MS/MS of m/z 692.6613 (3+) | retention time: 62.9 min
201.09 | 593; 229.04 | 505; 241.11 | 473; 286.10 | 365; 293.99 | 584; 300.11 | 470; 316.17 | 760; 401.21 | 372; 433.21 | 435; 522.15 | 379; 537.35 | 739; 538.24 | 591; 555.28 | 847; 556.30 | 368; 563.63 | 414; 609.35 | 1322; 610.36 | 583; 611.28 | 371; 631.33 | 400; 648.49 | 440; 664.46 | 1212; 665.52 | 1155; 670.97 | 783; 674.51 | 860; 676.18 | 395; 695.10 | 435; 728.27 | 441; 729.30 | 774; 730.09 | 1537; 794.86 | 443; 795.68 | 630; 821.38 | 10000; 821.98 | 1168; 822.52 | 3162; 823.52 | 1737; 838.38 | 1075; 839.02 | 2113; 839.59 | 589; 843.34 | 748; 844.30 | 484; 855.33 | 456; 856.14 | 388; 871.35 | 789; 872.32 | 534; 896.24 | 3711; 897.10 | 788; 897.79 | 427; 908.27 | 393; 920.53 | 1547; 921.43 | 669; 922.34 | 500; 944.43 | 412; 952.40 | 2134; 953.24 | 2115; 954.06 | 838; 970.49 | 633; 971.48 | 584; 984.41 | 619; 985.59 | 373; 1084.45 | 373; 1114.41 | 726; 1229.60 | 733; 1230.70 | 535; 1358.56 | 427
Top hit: TALDSMVEDGHVPDSSLFR
Confidence in the match: high
Chemical formula: C88H138N24O32S | Monoisotopic mass: 2074.9630 Da | Mass error: -0.4 ppm | Matched intensity: 40% | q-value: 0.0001 | Neutral mass: 2074.962 Da | Order not shown by the fragments: T1-A2, D9-H11, P13-D14, S15-R19
Fragment assignments: 286.10 -> b3 | 401.21 -> b4 | 609.35 -> y5 | 610.36 -> y5+i | 729.30 -> y13^2 | 794.86 -> y14^2 | 821.38 -> y7 | 838.38 -> y15^2 | 896.24 -> y16^2 | 920.53 -> y8 | 921.43 -> y8+i | 952.40 -> y17^2 | 1229.60 -> y11 | 1230.70 -> y11+i | 1358.56 -> y12

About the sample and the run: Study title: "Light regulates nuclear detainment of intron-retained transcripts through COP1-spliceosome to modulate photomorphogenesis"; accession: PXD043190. The sample was taken from Arabidopsis thaliana. Sample conditions: genotype: DCS5 overexpression (YFP tag); treatment: immunoprecipitation bait DCS5 (YFP tag). Protease for the digest: trypsin. Fragment spectra were generated by HCD and measured on Orbitrap Fusion. Expect fragment mass errors of up to 0.5 m/z.